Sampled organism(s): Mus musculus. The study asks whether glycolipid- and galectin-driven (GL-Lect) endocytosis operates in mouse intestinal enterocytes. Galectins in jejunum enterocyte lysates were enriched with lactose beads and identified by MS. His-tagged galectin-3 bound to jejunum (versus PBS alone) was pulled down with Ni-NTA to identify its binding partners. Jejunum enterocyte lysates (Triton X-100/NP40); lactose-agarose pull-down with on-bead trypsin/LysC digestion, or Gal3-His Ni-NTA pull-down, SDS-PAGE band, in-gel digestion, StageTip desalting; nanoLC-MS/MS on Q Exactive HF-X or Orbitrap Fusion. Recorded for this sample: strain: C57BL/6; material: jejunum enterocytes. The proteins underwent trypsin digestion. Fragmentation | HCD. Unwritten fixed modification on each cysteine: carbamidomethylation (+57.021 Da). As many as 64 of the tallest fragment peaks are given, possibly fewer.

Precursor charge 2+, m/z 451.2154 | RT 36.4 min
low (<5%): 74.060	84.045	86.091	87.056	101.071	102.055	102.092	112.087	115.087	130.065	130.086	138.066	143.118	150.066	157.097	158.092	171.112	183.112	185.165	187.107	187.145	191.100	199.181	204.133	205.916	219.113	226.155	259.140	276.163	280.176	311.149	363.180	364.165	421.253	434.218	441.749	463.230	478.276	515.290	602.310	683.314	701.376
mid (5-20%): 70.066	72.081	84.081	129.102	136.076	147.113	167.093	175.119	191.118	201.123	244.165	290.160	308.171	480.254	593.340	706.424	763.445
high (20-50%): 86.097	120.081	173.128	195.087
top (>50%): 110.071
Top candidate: AFGYVCGK
Confidence in the match: 0.98
Not ruled out: none
Formula: C41H60N10O11S | Calculated mass: 900.4164 Da | Precursor error: -0.1 ppm | Matched intensity: 22% | Bond coverage: 5 of 7 | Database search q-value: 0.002
Ions assigned: 72.081: Imm-V; 84.081: Imm-K-17; 120.081: Imm-F; 129.102: y1-18; 130.086: y1-17; 136.076: Imm-Y; 147.113: y1; 187.107: y2-17; 191.118: a2; 204.133: y2; 219.113: b2; 364.165: y3; 463.230: y4; 683.314: y6
Probable second peptide in the scan: HGIIGFTR/2 at m/z 450.76, with 175.119: y1; 195.087: b2; 276.163: y2; 308.171: b3; 421.253: b4; 478.276: b5; 480.254: y4; 593.340: y5; 706.424: y6; 763.445: y7